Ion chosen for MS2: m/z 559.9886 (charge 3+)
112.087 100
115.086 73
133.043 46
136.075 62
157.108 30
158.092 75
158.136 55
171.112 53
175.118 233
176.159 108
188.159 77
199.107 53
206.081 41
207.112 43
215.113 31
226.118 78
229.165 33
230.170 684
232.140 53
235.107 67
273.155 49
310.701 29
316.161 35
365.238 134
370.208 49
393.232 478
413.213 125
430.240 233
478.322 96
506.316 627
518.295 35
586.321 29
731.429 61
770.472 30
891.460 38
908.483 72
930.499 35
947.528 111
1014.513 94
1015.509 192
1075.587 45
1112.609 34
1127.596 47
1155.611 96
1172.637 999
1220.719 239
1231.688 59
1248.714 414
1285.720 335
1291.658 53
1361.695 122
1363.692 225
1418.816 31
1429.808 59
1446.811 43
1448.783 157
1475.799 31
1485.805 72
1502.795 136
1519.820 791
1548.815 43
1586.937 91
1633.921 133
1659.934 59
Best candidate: (tmt)-YLPQC(cam)K(tmt)PTGR (99%)
PTMs: a TMT 6/10/11-plex tag on the N-terminus, carbamidomethylation on C5 and a TMT 6/10/11-plex tag on K6; Molecular formula: C69[13C]8H126N18[15N]2O19S; Mass error: +0.1 ppm; Matched intensity: 66%; Bonds covered: 8 of 9; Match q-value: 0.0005; Protein: Thyroglobulin type-1 domain-containing protein (NEMVEDRAFT_v1g85342, A7RL43); Neutral mass: 1676.944 Da
Peak identities: {"y(8)": 1172.637, "cleaved tag": 230.170, "b(2)": 506.316, "b(1)": 393.232, "b(6)": 1248.714, "y(9)": 1285.720, "a(6)": 1220.719, "y(4)": 430.240, "y(1)": 175.118, "a(1)": 365.238, "y(4)-NH3": 413.213, "y(6)": 947.528, "Imm-R-NH3": 112.087, "a(2)": 478.322, "y(8)-NH3": 1155.611, "int PQ": 226.118, "y(1)-NH3": 158.092, "Imm-Y": 136.075, "b(4)": 731.429, "b(6)-NH3": 1231.688, "y(2)": 232.140, "int PT": 199.107, "int PT-CO": 171.112, "Imm-C(cam)": 133.043, "y(7)": 1075.587, "y(4)-NH3 2+": 207.112, "b(8)": 1446.811, "b(5)": 891.460, "y(6)-NH3": 930.499, "int C(cam)K(tmt)": 518.295, "y(3)-NH3": 316.161, "y(2)-NH3": 215.113, "a(8)": 1418.816, "y(5)-NH3": 770.472, "y(1)-H2O": 157.108}

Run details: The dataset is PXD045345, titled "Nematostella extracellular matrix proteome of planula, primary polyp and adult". This sample is of Nematostella vectensis origin. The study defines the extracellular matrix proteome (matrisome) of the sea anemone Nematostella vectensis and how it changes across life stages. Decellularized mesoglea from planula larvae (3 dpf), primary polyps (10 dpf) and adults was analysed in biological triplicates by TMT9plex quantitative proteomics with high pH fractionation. The sample: material: decellularized mesoglea (extracellular matrix). enzyme=trypsin. Measured on Q Exactive.